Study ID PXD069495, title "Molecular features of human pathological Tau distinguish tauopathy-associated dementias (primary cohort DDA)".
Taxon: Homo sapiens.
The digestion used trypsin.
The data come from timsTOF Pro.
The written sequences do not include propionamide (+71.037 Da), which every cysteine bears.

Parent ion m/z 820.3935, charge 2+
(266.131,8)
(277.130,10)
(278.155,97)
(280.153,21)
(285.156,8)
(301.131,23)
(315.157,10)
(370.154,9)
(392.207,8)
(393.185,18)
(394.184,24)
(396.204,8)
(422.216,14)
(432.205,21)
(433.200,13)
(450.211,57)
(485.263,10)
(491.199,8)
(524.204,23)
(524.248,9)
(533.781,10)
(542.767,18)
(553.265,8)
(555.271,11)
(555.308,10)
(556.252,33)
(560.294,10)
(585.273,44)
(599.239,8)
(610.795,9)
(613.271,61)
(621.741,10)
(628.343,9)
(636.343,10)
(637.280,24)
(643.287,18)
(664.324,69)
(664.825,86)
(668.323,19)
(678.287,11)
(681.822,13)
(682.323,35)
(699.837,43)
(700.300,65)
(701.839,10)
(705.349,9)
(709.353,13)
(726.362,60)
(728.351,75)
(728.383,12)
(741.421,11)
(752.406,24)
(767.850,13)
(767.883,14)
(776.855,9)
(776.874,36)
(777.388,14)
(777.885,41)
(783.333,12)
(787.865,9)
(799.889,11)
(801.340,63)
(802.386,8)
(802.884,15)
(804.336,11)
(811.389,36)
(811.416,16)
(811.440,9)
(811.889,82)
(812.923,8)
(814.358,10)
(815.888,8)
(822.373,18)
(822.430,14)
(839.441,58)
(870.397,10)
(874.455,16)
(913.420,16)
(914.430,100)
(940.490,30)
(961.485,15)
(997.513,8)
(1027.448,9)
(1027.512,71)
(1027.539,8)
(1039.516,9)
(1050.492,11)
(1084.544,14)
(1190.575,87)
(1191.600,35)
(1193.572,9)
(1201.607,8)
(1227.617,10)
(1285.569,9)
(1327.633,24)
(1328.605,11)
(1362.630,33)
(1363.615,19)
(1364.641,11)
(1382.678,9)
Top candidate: SPGAHYLLTGSYDMK - very high
Elemental formula: C73H110N18O23S
Precursor mass error: +0.8 ppm
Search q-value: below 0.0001
Neutral mass: 1638.772 Da
Specificity: one end was not made by the enzyme
Residues the ladder does not order: M14-K15
Ion assignments: y2 +MK at 278.155; y3 +D at 393.185; y4 +Y at 556.252; y5 +S at 643.287; y6 +G at 700.300; y7 +T at 801.340; y8 +L at 914.430; y9 +L at 1027.512; y10 +Y at 1190.575; y11 +H at 1327.633; y11++ at 664.324; y12++ +A at 699.837; y13++ +G at 728.351; y14++ +P at 776.874; b5 at 450.211; b6 +Y at 613.271; b7 +L at 726.362; b8 +L at 839.441; b9 +T at 940.490; b10 +G at 997.513; b11 +S at 1084.544; b11++ at 542.767; b13 +YD at 1362.630; b13++ at 681.822; y7-H2O at 783.333; y14-H2O++ at 767.883; b5-H2O at 432.205; a5 at 422.216; prec-H2O++ at 811.389; prec-NH3++ at 811.889; int. HY at 301.131; y11++ isotope at 664.825